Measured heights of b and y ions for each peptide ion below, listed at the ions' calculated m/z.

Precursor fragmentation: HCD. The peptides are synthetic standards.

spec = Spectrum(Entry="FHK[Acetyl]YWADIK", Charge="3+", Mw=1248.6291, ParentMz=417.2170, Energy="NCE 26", mz=np.array([147.113, 223.634, 260.197, 285.135, 316.674, 375.224, 402.695, 438.214, 446.261, 455.240, 551.788, 618.303, 632.340, 795.404, 804.383, 875.420, 990.447]), intensity=np.array([38, 3, 100, 49, 3, 31, 23, 5, 97, 98, 2, 45, 35, 1, 10, 1, 1]), label=["y1", "y4 2+", "y2", "b2", "y5 2+", "y3", "b5 2+", "b6 2+", "y4", "b3", "y8 2+", "b4", "y5", "y6", "b5", "b6", "b7"])

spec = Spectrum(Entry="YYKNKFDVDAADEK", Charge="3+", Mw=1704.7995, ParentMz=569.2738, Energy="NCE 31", mz=np.array([147.113, 276.155, 327.134, 391.182, 462.219, 480.235, 529.769, 533.257, 569.272, 587.282, 622.801, 648.284, 658.320, 690.344, 715.833, 747.352, 771.875, 844.435, 862.379, 959.462, 1009.447, 1137.542]), intensity=np.array([44, 65, 19, 14, 26, 11, 9, 50, 98, 12, 5, 81, 6, 100, 16, 33, 68, 7, 33, 13, 33, 15]), label=["y1", "y2", "b2", "y3", "y4", "b7 2+", "b8 2+", "y5", "b4", "b9 2+", "b10 2+", "y6", "b11 2+", "y12 2+", "b12 2+", "y7", "y13 2+", "b6", "y8", "b7", "y9", "y10"])

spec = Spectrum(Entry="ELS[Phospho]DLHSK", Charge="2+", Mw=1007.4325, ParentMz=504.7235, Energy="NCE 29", mz=np.array([147.113, 234.145, 243.134, 371.204, 484.288, 599.315, 766.313]), intensity=np.array([56, 100, 14, 68, 64, 9, 34]), label=["y1", "y2", "b2", "y3", "y4", "y5", "y6"])

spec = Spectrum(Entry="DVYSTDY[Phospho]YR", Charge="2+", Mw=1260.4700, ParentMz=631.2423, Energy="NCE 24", mz=np.array([175.119, 215.103, 338.182, 378.166, 399.147, 442.663, 465.198, 524.195, 573.729, 581.212, 696.239, 797.287, 884.319, 1047.382]), intensity=np.array([2, 45, 4, 23, 4, 2, 7, 99, 1, 9, 26, 55, 100, 75]), label=["y1", "b2", "y2", "b3", "y5 2+", "y6 2+", "b4", "y7 2+", "y8 2+", "y3", "y4", "y5", "y6", "y7"])

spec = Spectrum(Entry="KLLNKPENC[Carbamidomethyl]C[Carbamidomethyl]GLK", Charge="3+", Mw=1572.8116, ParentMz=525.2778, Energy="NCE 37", mz=np.array([147.113, 159.113, 242.186, 260.197, 299.208, 317.218, 319.143, 355.270, 469.313, 477.249, 489.213, 549.292, 553.260, 629.308, 637.280, 657.818, 751.323, 880.365, 977.418, 1105.513]), intensity=np.array([20, 2, 18, 3, 6, 5, 1, 4, 7, 10, 31, 2, 23, 2, 14, 3, 23, 12, 100, 6]), label=["y1", "y3 2+", "b2", "y2", "b5 2+", "y3", "y5 2+", "b3", "b4", "y4", "y8 2+", "b9 2+", "y9 2+", "b10 2+", "y5", "b11 2+", "y6", "y7", "y8", "y9"])

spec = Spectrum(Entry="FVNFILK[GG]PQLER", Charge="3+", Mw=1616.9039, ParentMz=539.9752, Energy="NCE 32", mz=np.array([175.119, 247.144, 304.162, 321.682, 361.187, 417.246, 442.751, 499.293, 508.255, 545.304, 555.835, 621.340, 629.369, 642.357, 686.391, 734.424, 884.495, 997.579, 1110.663]), intensity=np.array([3, 8, 2, 14, 10, 6, 9, 4, 5, 6, 3, 4, 5, 100, 1, 2, 13, 17, 6]), label=["y1", "b2", "y2", "y5 2+", "b3", "y3", "y6 2+", "y7 2+", "b4", "y4", "y8 2+", "b5", "y9 2+", "y5", "y10 2+", "b6", "y6", "y7", "y8"])

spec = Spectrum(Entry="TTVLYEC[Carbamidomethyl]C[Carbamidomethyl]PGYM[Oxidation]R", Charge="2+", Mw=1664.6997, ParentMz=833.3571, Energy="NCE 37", mz=np.array([175.119, 203.103, 302.171, 322.154, 415.255, 542.239, 639.292, 799.323, 959.353, 1088.396, 1251.459, 1364.543]), intensity=np.array([31, 100, 62, 21, 17, 14, 90, 28, 48, 41, 45, 17]), label=["y1", "b2", "b3", "y2", "b4", "y4", "y5", "y6", "y7", "y8", "y9", "y10"])

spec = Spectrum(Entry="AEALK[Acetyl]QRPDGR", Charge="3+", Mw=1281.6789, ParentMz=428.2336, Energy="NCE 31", mz=np.array([175.119, 201.087, 232.140, 272.124, 300.664, 347.167, 364.694, 444.220, 449.746, 506.288, 541.807, 606.328]), intensity=np.array([8, 23, 37, 6, 3, 3, 10, 10, 29, 27, 100, 19]), label=["y1", "b2", "y2", "b3", "y5 2+", "y3", "y6 2+", "y4", "y7 2+", "y8 2+", "y9 2+", "y10 2+"])

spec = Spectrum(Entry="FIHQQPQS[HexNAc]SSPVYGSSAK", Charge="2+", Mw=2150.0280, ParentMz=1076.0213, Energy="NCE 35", mz=np.array([147.113, 218.150, 305.182, 392.214, 398.219, 449.235, 526.277, 612.299, 654.336, 711.367, 808.420, 879.447, 880.418, 895.452, 982.484, 1497.707]), intensity=np.array([11, 12, 16, 15, 100, 38, 44, 49, 54, 4, 57, 5, 4, 18, 13, 1]), label=["y1", "y2", "y3", "y4", "b3", "y5", "b4", "y6", "b5", "y7", "y8", "b7", "b14 2+", "y9", "y10", "y13"])

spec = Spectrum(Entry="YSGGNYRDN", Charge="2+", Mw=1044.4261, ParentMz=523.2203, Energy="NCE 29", mz=np.array([251.103, 404.189, 567.252, 681.295, 738.317, 795.338, 882.370]), intensity=np.array([23, 3, 11, 7, 13, 100, 84]), label=["b2", "y3", "y4", "y5", "y6", "y7", "y8"])

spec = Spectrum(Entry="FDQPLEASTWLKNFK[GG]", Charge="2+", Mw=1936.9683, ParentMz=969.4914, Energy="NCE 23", mz=np.array([261.156, 263.103, 391.161, 408.224, 488.214, 522.267, 601.298, 650.362, 730.341, 763.446, 774.414, 801.378, 838.444, 888.410, 949.525, 989.457, 1050.573, 1137.605, 1175.537, 1208.642, 1288.621, 1337.685, 1416.716, 1450.769, 1530.759, 1547.822, 1677.827]), intensity=np.array([55, 6, 35, 19, 6, 22, 8, 35, 27, 26, 100, 24, 68, 12, 26, 9, 18, 50, 12, 51, 18, 18, 8, 8, 14, 39, 16]), label=["y1", "b2", "b3", "y2", "b4", "y3", "b5", "y4", "b6", "y5", "y12 2+", "b7", "y13 2+", "b8", "y6", "b9", "y7", "y8", "b10", "y9", "b11", "y10", "b12", "y11", "b13", "y12", "b14"])

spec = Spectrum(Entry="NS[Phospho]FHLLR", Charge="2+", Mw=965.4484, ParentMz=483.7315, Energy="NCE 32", mz=np.array([175.119, 269.677, 282.049, 288.203, 343.211, 401.287, 538.346, 685.414]), intensity=np.array([36, 52, 2, 37, 12, 80, 100, 15]), label=["y1", "y4 2+", "b2", "y2", "y5 2+", "y3", "y4", "y5"])